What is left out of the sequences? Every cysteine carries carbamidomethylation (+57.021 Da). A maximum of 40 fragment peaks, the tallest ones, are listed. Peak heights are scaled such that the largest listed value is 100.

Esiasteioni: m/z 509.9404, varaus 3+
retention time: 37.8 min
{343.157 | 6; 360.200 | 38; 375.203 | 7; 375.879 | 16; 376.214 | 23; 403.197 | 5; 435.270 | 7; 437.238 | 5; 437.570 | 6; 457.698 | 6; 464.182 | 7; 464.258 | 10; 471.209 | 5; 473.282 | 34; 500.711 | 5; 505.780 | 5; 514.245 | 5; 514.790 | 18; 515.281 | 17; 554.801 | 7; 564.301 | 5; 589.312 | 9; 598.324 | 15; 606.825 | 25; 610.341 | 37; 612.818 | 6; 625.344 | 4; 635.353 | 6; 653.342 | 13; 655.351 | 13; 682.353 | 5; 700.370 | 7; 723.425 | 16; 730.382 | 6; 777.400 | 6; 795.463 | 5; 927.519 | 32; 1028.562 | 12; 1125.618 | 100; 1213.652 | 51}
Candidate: FAPSPTGFLHIGGAR
Chance of being right: 0.99
Modified residues: none; Elemental formula: C71H106N20O18; Theoretical neutral mass: 1526.7994 Da; Error: -0.0 ppm; Bond coverage: 9 of 14; Protein match: Glutamate--tRNA ligase (gltX, Q9A721); Position in protein: 13-27; Organism: Caulobacter vibrioides; Measured neutral mass: 1526.799 Da; Residues the ladder does not order: F1-A2, G7-F8, G12-R15
Annotated peaks:
| m/z | ion |
|---|---|
| 360.200 | y4 |
| 473.282 | y5 |
| 610.341 | y6 |
| 723.425 | y7 |
| 927.519 | y9 |
| 464.258 | y9^2 |
| 1028.562 | y10 |
| 514.790 | y10^2 |
| 1125.618 | y11 |
| 606.825 | y12^2 |
| 655.351 | y13^2 |
| 437.238 | y13^3 |
| 403.197 | b4 |
| 505.780 | y10-18^2 |
| 554.801 | y11-17^2 |
| 598.324 | y12-17^2 |
| 682.353 | y14-17^2 |
| 375.203 | a4 |
| 653.342 | int PTGFLH |
| 437.570 | y13^3 isotope |

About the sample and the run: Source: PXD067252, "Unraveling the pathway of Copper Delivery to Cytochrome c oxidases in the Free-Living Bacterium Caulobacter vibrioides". The specimen is from Caulobacter vibrioides NA1000. Conditions of this sample: strain: NA1000; material: whole cells. The peptides come from proteins digested with trypsin. The mass spectrometer used for acquisition was timsTOF Pro.